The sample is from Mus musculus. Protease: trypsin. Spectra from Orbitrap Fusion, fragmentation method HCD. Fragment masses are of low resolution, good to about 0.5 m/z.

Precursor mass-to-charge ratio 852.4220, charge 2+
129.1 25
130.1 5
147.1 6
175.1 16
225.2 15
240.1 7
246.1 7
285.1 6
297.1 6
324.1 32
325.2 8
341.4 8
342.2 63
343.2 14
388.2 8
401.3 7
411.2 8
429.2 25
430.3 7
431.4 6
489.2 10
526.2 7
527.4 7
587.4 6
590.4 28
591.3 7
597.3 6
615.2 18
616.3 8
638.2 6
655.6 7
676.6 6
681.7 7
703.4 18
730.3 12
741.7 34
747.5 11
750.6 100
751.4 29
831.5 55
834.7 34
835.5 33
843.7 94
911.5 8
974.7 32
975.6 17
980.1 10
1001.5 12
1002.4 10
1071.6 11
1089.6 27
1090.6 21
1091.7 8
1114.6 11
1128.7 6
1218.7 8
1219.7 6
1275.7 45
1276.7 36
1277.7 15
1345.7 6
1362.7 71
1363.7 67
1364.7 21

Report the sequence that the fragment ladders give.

The precursor has m/z 852.4220 and charge 2+, which gives a neutral mass of 1702.829 Da.

y ladder from the C-terminus, baseline water + proton = 19.018:
y1 175.1: +156.1 = R
y2 246.1: +71.0 = A
y4 388.2: +142.1 = perhaps A + A
y5 489.2: +101.0 = T
y6 590.4: +101.2 = T
y7 703.4: +113.0 = L/I
y ion 974.7: +271.3 = a gap, perhaps D + R
y ion 1089.6: +114.9 = D
y ion 1218.7: +129.1 = E
y ion 1275.7: +57.0 = G
y ion 1362.7: +87.0 = S
Between the last y ion and the whole peptide (MH+): 341.1 = an unresolved gap

Stepping through the b ions from the N-terminus, beginning from a proton (1.007):
b ion 342.2: +341.2 = an unresolved gap
b ion 429.2: +87.0 = S
b ion 615.2: +186.0 = a gap, perhaps W, or A + D, or E + G, or S + V
b ion 730.3: +115.1 = D
b ion 1001.5: +271.2 = a gap, perhaps D + R
b ion 1114.6: +113.1 = L/I

What the steps support is [341.2 Da]SGED[271.2 Da]LTT[142.1 Da]AR; they leave the rest open. L is written for L/I.

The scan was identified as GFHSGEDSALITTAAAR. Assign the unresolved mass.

GFH weighs 341.149, for the gap of 341.2.
SAL weighs 271.153, for the gap of 271.2.
AA weighs 142.074, for the gap of 142.1.
Whole peptide: calculated 1702.827 Da, measured 1702.829.

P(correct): 99%
Fragment assignments:
| m/z | ion |
|---|---|
| 175.1 | y1 |
| 246.1 | y2 |
| 324.1 | b3-H2O |
| 342.2 | b3 |
| 388.2 | y4 |
| 401.3 | a4 |
| 411.2 | b4-H2O |
| 429.2 | b4 |
| 430.3 | b4 iso1 |
| 489.2 | y5 |
| 587.4 | a6 |
| 590.4 | y6 |
| 591.3 | y6 iso1 |
| 597.3 | b6-H2O |
| 615.2 | b6 |
| 616.3 | b6 iso1 |
| 638.2 | y13^2 |
| 703.4 | y7 |
| 730.3 | b7 |
| 750.6 | y15^2 |
| 843.7 | precursor-H2O^2 |
| 974.7 | y10 |
| 975.6 | y10 iso1 |
| 1001.5 | b10 |
| 1071.6 | y11-H2O |
| 1089.6 | y11 |
| 1090.6 | y11 iso1 |
| 1114.6 | b11 |
| 1218.7 | y12 |
| 1219.7 | y12 iso1 |
| 1275.7 | y13 |
| 1276.7 | y13 iso1 |
| 1345.7 | y14-NH3 |
| 1362.7 | y14 |
| 1363.7 | y14 iso1 |